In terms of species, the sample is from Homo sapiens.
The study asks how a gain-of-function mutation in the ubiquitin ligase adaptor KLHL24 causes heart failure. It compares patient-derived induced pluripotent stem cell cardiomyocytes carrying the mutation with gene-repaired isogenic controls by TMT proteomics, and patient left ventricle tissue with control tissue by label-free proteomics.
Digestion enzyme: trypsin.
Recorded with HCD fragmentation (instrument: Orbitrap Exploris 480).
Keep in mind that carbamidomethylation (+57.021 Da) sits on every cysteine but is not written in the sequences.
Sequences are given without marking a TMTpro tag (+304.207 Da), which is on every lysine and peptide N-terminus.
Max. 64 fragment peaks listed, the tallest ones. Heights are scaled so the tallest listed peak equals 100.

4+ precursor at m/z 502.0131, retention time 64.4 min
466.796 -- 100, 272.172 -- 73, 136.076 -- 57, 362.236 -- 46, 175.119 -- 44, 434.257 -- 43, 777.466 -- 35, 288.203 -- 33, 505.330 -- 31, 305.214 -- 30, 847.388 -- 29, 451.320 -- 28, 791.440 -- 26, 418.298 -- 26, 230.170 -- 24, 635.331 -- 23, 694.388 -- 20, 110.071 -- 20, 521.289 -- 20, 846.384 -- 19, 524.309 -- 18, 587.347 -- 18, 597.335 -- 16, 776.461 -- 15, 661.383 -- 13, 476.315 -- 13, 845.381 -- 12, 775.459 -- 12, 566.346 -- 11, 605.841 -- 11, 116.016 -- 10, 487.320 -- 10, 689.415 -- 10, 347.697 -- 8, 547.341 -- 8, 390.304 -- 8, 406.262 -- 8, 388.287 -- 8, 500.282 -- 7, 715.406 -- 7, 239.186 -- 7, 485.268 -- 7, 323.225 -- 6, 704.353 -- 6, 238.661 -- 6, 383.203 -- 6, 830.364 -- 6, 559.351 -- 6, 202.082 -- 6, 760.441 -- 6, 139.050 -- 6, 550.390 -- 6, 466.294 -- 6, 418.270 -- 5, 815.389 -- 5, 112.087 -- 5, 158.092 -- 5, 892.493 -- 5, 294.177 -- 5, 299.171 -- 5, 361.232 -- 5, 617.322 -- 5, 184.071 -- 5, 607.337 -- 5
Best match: ESNCYDPERVK
Reliability: secure, 99%
Mods: only the fixed ones
Share of listed intensity explained: 34%
Taxon: Homo sapiens
Precursor neutral mass: 2004.023 Da
Fragment matches: {"466.796": "y5++", "136.076": "immonium Y", "434.257": "b1", "305.214": "tag ion", "451.320": "y1", "635.331": "b3", "521.289": "b2", "524.309": "y6++", "605.841": "y7++", "406.262": "a1", "383.203": "internal PER", "550.390": "y2", "418.270": "y4++", "112.087": "immonium R-NH3", "617.322": "b3-H2O", "607.337": "a3"}
Apparently also in the isolation window: GPQQPPPPDLR (3+), giving y1 175.119, y2 288.203, y4 500.282, b3 587.347, y5 597.335, y6 694.388, b4 715.406, y7 791.440